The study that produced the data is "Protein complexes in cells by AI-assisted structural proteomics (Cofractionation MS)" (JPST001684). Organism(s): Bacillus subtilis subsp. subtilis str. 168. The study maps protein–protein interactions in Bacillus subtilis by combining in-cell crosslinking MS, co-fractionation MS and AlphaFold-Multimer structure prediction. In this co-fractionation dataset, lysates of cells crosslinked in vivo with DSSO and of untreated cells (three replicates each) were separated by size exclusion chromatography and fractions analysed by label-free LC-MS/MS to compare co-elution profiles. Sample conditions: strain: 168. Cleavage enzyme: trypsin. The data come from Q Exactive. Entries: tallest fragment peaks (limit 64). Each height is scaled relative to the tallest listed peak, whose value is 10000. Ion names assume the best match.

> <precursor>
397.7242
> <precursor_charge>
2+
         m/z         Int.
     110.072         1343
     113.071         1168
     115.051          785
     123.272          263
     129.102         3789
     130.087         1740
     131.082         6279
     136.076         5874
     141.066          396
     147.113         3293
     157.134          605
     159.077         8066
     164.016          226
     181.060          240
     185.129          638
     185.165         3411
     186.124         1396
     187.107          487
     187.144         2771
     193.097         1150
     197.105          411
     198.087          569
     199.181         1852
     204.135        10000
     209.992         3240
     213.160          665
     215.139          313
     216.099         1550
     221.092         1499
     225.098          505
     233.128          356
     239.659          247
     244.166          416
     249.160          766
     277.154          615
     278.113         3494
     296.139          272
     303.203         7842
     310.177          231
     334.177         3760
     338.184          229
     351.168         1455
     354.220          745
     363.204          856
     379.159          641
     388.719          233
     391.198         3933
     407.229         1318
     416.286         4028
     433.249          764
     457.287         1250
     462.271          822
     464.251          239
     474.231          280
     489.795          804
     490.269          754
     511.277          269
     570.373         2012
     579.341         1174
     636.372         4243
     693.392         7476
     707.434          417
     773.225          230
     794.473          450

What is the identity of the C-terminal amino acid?
Lysine, written K.

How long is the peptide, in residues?
Residue count: 8.

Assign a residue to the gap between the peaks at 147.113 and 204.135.
The gap is 57.022, which matches glycine (G), residue mass 57.021.

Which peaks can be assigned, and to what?
y1 at 147.113, y2 at 204.135, y3 at 303.203, y4 at 416.286, y6 at 636.372, y7 at 693.392, b2 at 159.077, b3 at 216.099, b4 at 379.159, y1-H2O at 129.102, y1-NH3 at 130.087, y2-H2O at 186.124, y2-NH3 at 187.107, y6-NH3^2+ at 310.177, b2-H2O at 141.066, b3-H2O at 198.087, b5-H2O at 474.231, a2 at 131.082, a4 at 351.168, prec-H2O^2+ at 388.719, internal GG at 115.051, internal LV-CO at 185.165, internal GY-CO at 193.097, internal LV at 213.160, internal GY at 221.092, internal YL-CO at 249.160, internal YL at 277.154, internal GGY at 278.113, internal GYL at 334.177, internal GGYL at 391.198, imm. Y at 136.076

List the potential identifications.
1. TGGYLVGK, probability 99%